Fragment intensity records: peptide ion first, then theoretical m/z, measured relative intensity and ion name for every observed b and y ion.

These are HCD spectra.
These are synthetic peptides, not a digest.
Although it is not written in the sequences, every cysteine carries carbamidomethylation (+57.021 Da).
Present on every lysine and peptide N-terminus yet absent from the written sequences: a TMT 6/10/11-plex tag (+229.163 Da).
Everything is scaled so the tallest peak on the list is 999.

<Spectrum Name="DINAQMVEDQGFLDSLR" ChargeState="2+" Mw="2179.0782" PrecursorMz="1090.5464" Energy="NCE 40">
<mz_array>175.119 288.203 345.197 375.235 458.281 490.262 572.324 643.361 771.420 807.436 902.460 935.495 1001.529 1050.521 1130.571 1245.598 1409.673</mz_array>
<intensity_array>450 50 999 599 290 40 340 190 300 50 160 280 70 60 30 50 30</intensity_array>
<annotation>"y1" "y2" "b1" "y3" "b2" "y4" "b3" "b4" "b5" "y7" "b6" "y8" "b7" "y9" "b8" "b9" "y12"</annotation>
</Spectrum>

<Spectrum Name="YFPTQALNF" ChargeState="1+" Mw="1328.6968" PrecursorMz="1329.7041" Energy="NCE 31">
<mz_array>393.234 540.302 637.355 738.402 790.409 866.461 937.498 1050.582 1164.625</mz_array>
<intensity_array>599 999 50 200 110 549 719 330 240</intensity_array>
<annotation>"b1" "b2" "b3" "b4" "y7" "b5" "b6" "b7" "b8"</annotation>
</Spectrum>

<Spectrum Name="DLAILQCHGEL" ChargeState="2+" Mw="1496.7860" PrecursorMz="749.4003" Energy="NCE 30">
<mz_array>345.197 455.225 458.281 529.318 590.821 615.255 619.332 642.402 683.853 743.314 755.486 856.398 883.545 1043.576</mz_array>
<intensity_array>80 220 50 120 260 130 380 270 999 40 230 60 230 220</intensity_array>
<annotation>"b1" "y4" "b2" "b3" "b8^2+" "y5" "b9^2+" "b4" "b10^2+" "y6" "b5" "y7" "b6" "b7"</annotation>
</Spectrum>

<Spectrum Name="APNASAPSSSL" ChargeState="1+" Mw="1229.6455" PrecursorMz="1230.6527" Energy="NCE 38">
<mz_array>219.134 301.207 306.166 393.198 398.260 490.251 512.303 561.288 583.340 670.372 741.409 838.462 925.494 930.453 1012.526</mz_array>
<intensity_array>40 999 40 20 60 320 320 60 410 809 310 20 30 30 20</intensity_array>
<annotation>"y2" "b1" "y3" "y4" "b2" "y5" "b3" "y6" "b4" "b5" "b6" "b7" "b8" "y10" "b9"</annotation>
</Spectrum>

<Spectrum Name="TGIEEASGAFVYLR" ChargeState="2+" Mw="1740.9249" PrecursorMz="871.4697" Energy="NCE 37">
<mz_array>175.119 288.203 331.218 388.239 451.266 501.323 550.335 630.366 697.403 759.409 768.440 825.462 830.446 912.494 917.478 974.499 983.531 1045.536 1112.573 1192.605 1241.616 1291.673 1354.700 1411.722 1454.736 1567.821</mz_array>
<intensity_array>999 140 440 579 150 390 80 400 60 360 50 110 190 140 100 210 280 460 220 270 200 120 50 200 40 90</intensity_array>
<annotation>"y1" "y2" "b1" "b2" "y3" "b3" "y4" "b4" "y5" "b5" "y6" "y7" "b6" "y8" "b7" "b8" "y9" "b9" "y10" "b10" "y11" "b11" "y12" "y13" "b12" "b13"</annotation>
</Spectrum>

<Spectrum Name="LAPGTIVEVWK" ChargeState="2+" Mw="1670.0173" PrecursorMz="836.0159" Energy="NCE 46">
<mz_array>343.254 376.276 414.291 511.344 562.355 568.366 661.423 669.413 782.497 790.466 881.566 889.534 1002.619 1010.608 1109.677 1257.740</mz_array>
<intensity_array>999 320 559 30 330 80 120 200 110 80 60 50 10 60 10 10</intensity_array>
<annotation>"b1" "y1" "b2" "b3" "y2" "b4" "y3" "b5" "b6" "y4" "b7" "y5" "y6" "b8" "b9" "y9"</annotation>
</Spectrum>

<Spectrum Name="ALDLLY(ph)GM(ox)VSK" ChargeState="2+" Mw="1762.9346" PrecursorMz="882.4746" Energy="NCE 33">
<mz_array>301.207 376.276 414.291 463.308 529.318 562.376 642.402 755.486 766.433 998.516 1009.463 1055.538 1122.547 1202.573 1235.631 1301.641 1350.658 1463.742</mz_array>
<intensity_array>320 370 260 270 999 100 290 290 120 130 90 50 60 30 130 30 50 40</intensity_array>
<annotation>"b1" "y1" "b2" "y2" "b3" "y3" "b4" "b5" "y5" "b6" "y6" "b7" "y7" "b8" "y8" "b9" "y9" "y10"</annotation>
</Spectrum>

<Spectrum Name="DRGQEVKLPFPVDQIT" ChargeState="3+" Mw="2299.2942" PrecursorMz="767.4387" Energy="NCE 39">
<mz_array>120.066 233.150 251.153 279.664 343.693 345.197 408.214 457.748 501.298 558.320 636.377 672.356 686.378 692.919 693.913 741.446 814.980 863.506 900.509 913.040 914.489 970.554 1034.583 1384.831 1628.952</mz_array>
<intensity_array>131 147 66 16 33 131 131 33 82 49 933 16 49 803 164 279 999 98 33 82 98 688 131 49 16</intensity_array>
<annotation>"y1" "y2" "b2^2+" "b3^2+" "b4^2+" "b1" "b5^2+" "b6^2+" "b2" "b3" "b7^2+" "y6" "b4" "b8^2+" "y10^2+" "b9^2+" "b10^2+" "b11^2+" "y14^2+" "b12^2+" "b6" "b13^2+" "b14^2+" "b8" "b10"</annotation>
</Spectrum>